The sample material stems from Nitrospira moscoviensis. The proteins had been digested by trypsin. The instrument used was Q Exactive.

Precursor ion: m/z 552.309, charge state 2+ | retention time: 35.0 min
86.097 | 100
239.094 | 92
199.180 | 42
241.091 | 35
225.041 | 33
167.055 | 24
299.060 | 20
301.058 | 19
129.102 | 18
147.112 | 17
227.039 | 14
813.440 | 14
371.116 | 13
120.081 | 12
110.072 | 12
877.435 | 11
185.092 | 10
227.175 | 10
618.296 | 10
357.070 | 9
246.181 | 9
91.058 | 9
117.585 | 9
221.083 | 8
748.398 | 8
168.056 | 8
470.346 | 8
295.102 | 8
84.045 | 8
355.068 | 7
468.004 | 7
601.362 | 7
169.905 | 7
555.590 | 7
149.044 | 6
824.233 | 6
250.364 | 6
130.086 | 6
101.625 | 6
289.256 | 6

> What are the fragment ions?
147.11 y1
246.18 y2
601.36 y5
748.40 y6
877.44 y7
227.18 b2
129.10 y1-H2O
130.09 y1-NH3
813.44 y7-CH4SO
199.18 a2
84.05 imm(E-H2O)
86.10 imm(L/I)

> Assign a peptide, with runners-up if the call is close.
{"ILEM[Oxidation]QNLVK": "99%"}

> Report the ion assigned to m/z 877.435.
m/z 877.435: y7, the last 7 residues (EMQNLVK), charge 1+.

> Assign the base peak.
m/z 86.097 is due to imm(L/I), that is, the immonium ion of leucine or isoleucine.